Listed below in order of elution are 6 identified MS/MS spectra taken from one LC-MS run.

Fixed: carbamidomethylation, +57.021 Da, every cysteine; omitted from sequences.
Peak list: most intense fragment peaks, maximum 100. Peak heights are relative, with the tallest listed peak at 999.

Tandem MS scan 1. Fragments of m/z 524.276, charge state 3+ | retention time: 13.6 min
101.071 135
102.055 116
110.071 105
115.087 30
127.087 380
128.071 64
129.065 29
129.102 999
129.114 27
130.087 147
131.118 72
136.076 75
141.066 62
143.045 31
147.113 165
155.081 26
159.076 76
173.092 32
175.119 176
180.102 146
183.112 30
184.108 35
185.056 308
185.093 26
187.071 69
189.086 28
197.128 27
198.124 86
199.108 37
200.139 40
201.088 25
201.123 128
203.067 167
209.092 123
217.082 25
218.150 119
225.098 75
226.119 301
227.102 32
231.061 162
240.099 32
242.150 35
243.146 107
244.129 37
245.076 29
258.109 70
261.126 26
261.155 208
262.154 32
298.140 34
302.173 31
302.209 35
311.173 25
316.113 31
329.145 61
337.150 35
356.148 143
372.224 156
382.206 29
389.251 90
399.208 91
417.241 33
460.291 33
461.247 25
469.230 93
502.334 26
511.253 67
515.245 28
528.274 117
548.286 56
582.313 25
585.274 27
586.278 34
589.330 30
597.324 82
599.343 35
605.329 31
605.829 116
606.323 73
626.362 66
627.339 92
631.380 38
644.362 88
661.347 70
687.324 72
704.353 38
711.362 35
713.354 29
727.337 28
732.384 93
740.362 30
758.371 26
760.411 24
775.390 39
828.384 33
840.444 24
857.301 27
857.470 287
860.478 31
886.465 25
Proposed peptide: DDLQNKPEEIKNK, 99%
Calculated mass: 1569.7999 Da
Intensity explained: 39%
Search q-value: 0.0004
From protein: Elongation factor Ts, chloroplastic (tsf, Q9TK50)
Protein positions: 133-145
Peak labels: [(101.07, "imm Q"), (102.06, "imm E"), (129.10, "y1-H2O+"), (130.09, "y1-NH3+"), (147.11, "y1+"), (203.07, "a2+"), (231.06, "b2+"), (243.15, "y2-H2O+"), (244.13, "y2-NH3+"), (261.16, "y2+"), (372.22, "y3-NH3+"), (389.25, "y3+"), (469.23, "int. PEEI"), (502.33, "y4+"), (597.32, "int. PEEIK"), (605.33, "y10-H2O++"), (605.83, "y10-NH3++"), (631.38, "y5+"), (711.36, "int. PEEIKN"), (840.44, "y7-NH3+"), (857.47, "y7+")]

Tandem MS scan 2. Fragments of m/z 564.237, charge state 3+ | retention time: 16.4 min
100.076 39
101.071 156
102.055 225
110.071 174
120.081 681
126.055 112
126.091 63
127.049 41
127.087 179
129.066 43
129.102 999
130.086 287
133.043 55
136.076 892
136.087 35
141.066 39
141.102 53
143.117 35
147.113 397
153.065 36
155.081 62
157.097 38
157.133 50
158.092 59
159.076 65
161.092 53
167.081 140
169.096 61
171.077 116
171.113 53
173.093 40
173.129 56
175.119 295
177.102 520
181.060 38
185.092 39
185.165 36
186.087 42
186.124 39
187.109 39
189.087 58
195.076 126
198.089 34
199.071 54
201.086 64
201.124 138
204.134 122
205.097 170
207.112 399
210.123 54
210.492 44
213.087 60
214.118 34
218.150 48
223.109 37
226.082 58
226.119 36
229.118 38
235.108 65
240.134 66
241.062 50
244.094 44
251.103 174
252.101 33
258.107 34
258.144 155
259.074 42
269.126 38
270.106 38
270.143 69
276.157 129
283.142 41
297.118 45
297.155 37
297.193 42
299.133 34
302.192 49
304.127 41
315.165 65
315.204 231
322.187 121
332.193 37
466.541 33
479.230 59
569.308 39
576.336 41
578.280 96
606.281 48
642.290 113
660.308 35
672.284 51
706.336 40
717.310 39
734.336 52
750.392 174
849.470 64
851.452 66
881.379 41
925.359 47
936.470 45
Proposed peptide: GFENACNQQYM[+15.9949]QGK, 90%
Calculated mass: 1689.6875 Da
Intensity explained: 46%
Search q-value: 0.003
From protein: Transketolase-like pyrimidine-binding domain-containing protein (PTTT1_LOCUS10508, A0A8J9SH34)
Protein positions: 53-66
Peak labels: [(101.07, "imm Q"), (102.06, "imm E"), (120.08, "imm F"), (129.10, "y1-H2O+"), (130.09, "y1-NH3+"), (133.04, "imm C(cam)"), (136.08, "imm Y"), (147.11, "y1+"), (177.10, "a2+"), (186.12, "y2-H2O+"), (187.11, "y2-NH3+"), (204.13, "y2+"), (205.10, "b2+"), (315.17, "y3-NH3+"), (332.19, "y3+"), (479.23, "y4+"), (642.29, "y5+"), (881.38, "y7-NH3+")]

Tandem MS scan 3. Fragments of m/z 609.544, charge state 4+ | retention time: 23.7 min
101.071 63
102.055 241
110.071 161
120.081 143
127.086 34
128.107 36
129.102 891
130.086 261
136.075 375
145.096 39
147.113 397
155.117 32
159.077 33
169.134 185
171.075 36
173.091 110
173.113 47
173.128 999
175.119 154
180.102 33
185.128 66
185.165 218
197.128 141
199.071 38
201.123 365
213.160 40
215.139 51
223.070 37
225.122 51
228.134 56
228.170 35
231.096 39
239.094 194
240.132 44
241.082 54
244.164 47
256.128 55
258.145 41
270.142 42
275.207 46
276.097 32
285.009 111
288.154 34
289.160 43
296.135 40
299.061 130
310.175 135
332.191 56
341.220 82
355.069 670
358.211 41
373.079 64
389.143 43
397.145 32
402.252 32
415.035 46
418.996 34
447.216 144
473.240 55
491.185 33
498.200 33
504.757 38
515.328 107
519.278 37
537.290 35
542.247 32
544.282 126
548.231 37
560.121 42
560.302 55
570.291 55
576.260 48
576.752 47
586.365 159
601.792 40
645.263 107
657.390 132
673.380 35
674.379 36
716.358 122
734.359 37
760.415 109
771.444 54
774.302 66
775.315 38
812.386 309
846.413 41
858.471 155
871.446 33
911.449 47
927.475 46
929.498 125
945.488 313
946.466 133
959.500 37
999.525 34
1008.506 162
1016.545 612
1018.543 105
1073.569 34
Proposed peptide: TGHSDFEESTTAVKPLTDDEKK, 90%
Calculated mass: 2434.1500 Da
Intensity explained: 28%
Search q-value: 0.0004
From protein: C2H2-type domain-containing protein (PTTT1_LOCUS8140, A0A8J9S3P4)
Protein positions: 291-312
Peak labels: [(102.06, "imm E"), (110.07, "imm H"), (120.08, "imm F"), (129.10, "y1-H2O+"), (130.09, "y1-NH3+"), (147.11, "y1+"), (159.08, "b2+"), (275.21, "y2+"), (296.14, "b3+"), (473.24, "y8++"), (498.20, "b5+"), (519.28, "y4+"), (537.29, "y9++"), (645.26, "b6+"), (774.30, "b7+"), (812.39, "p+++"), (927.48, "y8-H2O+"), (945.49, "y8+"), (1073.57, "y9+")]

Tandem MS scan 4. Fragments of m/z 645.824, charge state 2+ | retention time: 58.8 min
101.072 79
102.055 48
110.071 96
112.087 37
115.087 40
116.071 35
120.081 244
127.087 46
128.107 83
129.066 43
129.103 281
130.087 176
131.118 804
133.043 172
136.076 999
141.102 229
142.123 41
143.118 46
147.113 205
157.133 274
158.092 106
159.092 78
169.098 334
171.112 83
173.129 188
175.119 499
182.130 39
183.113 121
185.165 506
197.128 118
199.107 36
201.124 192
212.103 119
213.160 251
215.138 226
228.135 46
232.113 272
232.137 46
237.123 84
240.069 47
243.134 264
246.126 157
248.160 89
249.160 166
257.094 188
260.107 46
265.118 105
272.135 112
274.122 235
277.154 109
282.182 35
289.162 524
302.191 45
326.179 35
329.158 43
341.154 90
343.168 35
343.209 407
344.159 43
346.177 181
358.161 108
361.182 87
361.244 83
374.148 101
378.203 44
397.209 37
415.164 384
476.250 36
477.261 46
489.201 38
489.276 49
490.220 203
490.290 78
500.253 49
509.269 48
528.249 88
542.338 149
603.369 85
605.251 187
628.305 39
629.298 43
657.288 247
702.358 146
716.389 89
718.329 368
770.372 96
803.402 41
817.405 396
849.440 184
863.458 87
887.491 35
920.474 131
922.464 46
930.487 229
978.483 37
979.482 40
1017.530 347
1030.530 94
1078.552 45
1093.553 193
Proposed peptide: LCPAMDIELTK, 90%
Calculated mass: 1289.6359 Da
Intensity explained: 16%
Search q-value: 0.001
From protein: Dihydrolipoyl dehydrogenase (DLDH, B7FVM3)
Protein positions: 242-252
Peak labels: [(102.06, "imm E"), (129.10, "y1-H2O+"), (130.09, "y1-NH3+"), (133.04, "imm C(cam)"), (147.11, "y1+"), (246.13, "a2+"), (248.16, "y2+"), (274.12, "b2+"), (302.19, "y5++"), (361.24, "y3+"), (490.29, "y4+"), (509.27, "y9++"), (603.37, "y5+"), (849.44, "y7+"), (920.47, "y8+"), (1017.53, "y9+")]

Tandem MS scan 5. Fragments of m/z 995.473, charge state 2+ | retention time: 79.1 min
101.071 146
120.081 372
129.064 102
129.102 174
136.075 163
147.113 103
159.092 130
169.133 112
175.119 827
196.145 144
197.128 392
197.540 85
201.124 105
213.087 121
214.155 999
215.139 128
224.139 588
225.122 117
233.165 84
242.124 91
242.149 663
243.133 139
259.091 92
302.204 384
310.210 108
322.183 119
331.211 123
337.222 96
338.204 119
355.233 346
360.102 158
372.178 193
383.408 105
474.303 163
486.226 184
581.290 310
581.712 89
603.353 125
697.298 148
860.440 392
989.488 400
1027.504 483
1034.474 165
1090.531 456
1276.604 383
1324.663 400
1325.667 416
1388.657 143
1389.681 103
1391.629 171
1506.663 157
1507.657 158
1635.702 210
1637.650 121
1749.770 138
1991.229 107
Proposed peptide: QLIEDDWTEQEESLVR, 99%
Calculated mass: 1988.9327 Da
Intensity explained: 59%
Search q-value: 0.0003
From protein: Metallo-beta-lactamase domain-containing protein (PTTT1_LOCUS55625, A0A8J9XAX5)
Protein positions: 70-85
Peak labels: [(101.07, "a1+"), (159.09, "imm W"), (175.12, "y1+"), (201.12, "int. SL"), (214.16, "a2+"), (215.14, "int. IE-CO"), (224.14, "b2-H2O+"), (225.12, "b2-NH3+"), (242.15, "b2+"), (243.13, "int. IE"), (259.09, "int. EE"), (337.22, "b3-H2O+"), (338.20, "b3-NH3+"), (355.23, "b3+"), (360.10, "int. EDD"), (474.30, "y4+"), (581.29, "b5-H2O+"), (603.35, "y5+"), (697.30, "b6-NH3+"), (860.44, "y7+"), (989.49, "y8+"), (1090.53, "y9+"), (1276.60, "y10+"), (1391.63, "y11+"), (1506.66, "y12+"), (1507.66, "y12+ 13C"), (1635.70, "y13+")]

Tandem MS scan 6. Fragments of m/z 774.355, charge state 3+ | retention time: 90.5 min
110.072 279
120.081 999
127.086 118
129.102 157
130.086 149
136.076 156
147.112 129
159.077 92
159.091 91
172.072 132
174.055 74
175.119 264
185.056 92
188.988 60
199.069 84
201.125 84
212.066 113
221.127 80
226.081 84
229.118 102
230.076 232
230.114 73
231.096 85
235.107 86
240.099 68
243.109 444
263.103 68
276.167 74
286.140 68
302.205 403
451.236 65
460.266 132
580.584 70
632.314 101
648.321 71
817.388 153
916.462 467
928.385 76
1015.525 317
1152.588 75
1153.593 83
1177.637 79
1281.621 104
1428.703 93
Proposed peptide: DNNTGEVYFEHVVNAGDVWR, 99%
Calculated mass: 2320.0509 Da
Intensity explained: 65%
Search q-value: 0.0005
From protein: Isocitrate dehydrogenase (NADP(+)) (PHATRDRAFT_45017, B7FVA8)
Protein positions: 510-529
Peak labels: [(110.07, "imm H"), (120.08, "imm F"), (136.08, "imm Y"), (159.08, "int. TG"), (159.09, "imm W"), (175.12, "y1+"), (201.13, "int. EV-CO"), (212.07, "b2-H2O+"), (229.12, "int. EV"), (230.08, "b2+"), (243.11, "int. NAG"), (286.14, "int. GEV"), (460.27, "y3+"), (632.31, "y5+"), (817.39, "y7+"), (916.46, "y8+"), (1015.53, "y9+"), (1152.59, "y10+"), (1153.59, "y10+ 13C"), (1281.62, "y11+"), (1428.70, "y12+")]

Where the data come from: In terms of species, the sample is from Phaeodactylum tricornutum. The sample: strain: Pt1 CCMP2561; material: cells; time: 7 days. Digestion enzyme: trypsin. Instrument: Q Exactive HF, HCD.